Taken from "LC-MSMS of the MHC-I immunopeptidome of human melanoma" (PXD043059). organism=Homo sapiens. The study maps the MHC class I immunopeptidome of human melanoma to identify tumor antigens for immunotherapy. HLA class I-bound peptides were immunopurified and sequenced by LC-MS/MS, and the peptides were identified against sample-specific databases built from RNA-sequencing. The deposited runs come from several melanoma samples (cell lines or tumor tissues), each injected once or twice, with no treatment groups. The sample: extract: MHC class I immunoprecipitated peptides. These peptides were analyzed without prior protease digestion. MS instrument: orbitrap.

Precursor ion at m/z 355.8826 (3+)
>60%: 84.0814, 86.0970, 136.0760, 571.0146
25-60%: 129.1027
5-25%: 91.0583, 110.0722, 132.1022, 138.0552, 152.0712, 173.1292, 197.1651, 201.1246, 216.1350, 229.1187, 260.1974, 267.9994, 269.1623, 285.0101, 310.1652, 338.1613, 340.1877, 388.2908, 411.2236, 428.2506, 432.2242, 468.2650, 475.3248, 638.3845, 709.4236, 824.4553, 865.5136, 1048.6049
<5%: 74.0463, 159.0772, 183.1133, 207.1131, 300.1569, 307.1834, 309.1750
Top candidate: KLDAYSKKL 99%
Mods: none | Molecular formula: C49H84N12O14 | Calculated monoisotopic mass: 1064.6230 Da | Precursor mass error: +2.8 ppm | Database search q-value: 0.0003 | Protein match: Biogenesis of lysosome-related organelles complex 1 subunit 2 (BLOC1S2, Q6QNY1) | Protein positions: 124-132 | Precursor neutral mass: 1064.626 Da | Order not shown by the fragments: K1-L2
Fragment matches:
| m/z | ion |
|---|---|
| 132.1022 | y1 |
| 260.1974 | y2 |
| 388.2908 | y3 |
| 475.3248 | y4 |
| 638.3845 | y5 |
| 709.4236 | y6 |
| 824.4553 | y7 |
| 428.2506 | b4 |
| 340.1877 | b3-17 |
| 411.2236 | b4-17 |
| 300.1569 | internal LDA |
| 84.0814 | immonium K-17 |
| 86.0970 | immonium L/I |
| 136.0760 | immonium Y |